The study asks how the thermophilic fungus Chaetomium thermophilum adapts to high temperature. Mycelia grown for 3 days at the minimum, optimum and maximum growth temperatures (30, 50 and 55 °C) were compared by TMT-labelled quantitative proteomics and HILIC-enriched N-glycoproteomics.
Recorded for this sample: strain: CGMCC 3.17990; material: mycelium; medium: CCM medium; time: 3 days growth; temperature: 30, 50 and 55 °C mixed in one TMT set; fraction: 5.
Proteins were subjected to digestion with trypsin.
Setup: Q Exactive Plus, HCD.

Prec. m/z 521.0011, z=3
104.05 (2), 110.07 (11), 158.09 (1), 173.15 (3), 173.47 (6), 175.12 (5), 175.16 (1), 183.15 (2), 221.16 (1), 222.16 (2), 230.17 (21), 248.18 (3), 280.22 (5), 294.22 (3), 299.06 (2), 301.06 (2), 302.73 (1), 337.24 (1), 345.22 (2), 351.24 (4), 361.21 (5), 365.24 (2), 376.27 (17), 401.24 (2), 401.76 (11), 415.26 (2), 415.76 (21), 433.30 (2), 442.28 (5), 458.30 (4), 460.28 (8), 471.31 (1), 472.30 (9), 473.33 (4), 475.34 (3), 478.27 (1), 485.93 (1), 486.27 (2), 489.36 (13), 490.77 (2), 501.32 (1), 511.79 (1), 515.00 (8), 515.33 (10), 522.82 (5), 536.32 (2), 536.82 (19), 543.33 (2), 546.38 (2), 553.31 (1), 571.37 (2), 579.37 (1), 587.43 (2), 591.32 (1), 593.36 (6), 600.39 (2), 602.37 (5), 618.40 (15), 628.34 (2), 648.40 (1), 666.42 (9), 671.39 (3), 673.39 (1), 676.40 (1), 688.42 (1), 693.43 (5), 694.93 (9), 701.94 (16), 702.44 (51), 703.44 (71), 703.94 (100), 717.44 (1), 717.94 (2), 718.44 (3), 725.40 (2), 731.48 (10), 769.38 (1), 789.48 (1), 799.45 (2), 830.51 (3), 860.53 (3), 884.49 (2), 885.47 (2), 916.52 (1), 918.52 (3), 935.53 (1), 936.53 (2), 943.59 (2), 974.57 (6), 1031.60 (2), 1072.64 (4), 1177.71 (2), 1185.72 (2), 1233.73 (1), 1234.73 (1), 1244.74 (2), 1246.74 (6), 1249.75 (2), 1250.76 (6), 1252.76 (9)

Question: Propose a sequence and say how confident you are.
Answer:
- (tmt)-K(tmt)NELELK(tmt) - secure, 99%

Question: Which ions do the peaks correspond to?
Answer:
230.17	intact tag
294.22	b1++
351.24	b2++
376.27	y1
415.76	b3++
472.30	b4++
489.36	y2
515.00	p-H2O+++
515.33	p-NH3+++
536.82	b5++
587.43	b1
593.36	b6++
600.39	y3-H2O
618.40	y3
731.48	y4
830.51	b3
860.53	y5
943.59	b4
974.57	y6
1072.64	b5
1185.72	b6

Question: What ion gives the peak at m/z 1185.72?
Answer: The signal at m/z 1185.72 is annotated b6: the first 6 residues (KNELEL), charge 1+.

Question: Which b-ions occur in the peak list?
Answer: b1, b2, b3, b4, b5 and b6.

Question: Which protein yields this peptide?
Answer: choline-phosphate cytidylyltransferase (CTHT_0045960, G0S9I0, Chaetomium thermophilum), residues 306 to 312.

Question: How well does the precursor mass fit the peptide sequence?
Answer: From the calculated m/z, 521.0025, an error of -2.6 ppm follows.